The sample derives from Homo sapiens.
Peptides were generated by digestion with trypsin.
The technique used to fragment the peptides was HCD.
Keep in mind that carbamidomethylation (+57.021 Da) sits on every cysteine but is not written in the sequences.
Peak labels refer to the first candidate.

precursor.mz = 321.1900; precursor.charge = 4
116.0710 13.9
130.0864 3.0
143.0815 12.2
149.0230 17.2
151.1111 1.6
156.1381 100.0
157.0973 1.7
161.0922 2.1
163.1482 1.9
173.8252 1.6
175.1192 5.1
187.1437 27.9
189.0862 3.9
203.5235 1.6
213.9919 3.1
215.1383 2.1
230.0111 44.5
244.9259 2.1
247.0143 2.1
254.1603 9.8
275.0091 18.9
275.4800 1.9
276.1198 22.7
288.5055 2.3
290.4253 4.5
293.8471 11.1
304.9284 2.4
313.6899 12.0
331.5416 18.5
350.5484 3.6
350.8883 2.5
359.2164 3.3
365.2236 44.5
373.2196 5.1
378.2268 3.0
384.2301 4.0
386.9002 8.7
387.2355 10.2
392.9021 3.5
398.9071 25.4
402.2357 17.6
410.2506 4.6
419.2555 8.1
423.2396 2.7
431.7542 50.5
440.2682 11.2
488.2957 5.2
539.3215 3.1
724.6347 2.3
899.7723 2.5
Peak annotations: 161.0922 is a_2; 175.1192 is y_1; 189.0862 is b_2; 293.8471 is y_7+++; 313.6899 is y_5++; 331.5416 is y_8+++; 365.2236 is y_9+++; 373.2196 is y_3; 398.9071 is y_10+++; 431.7542 is y_7-NH3++; 440.2682 is y_7++; 488.2957 is y_8-NH3++
Best hit: STTLPRPRPTR [firm]
Calculated monoisotopic mass: 1280.7313 Da
Intensity explained: 34%
Bond coverage: 7 of 10
Source protein: Centrosomal protein of 170 kDa (CEP170, Q5SW79)
Residues: 1089-1099
Residues whose order the peaks leave open: P5-R6, P7-R8, P9-T10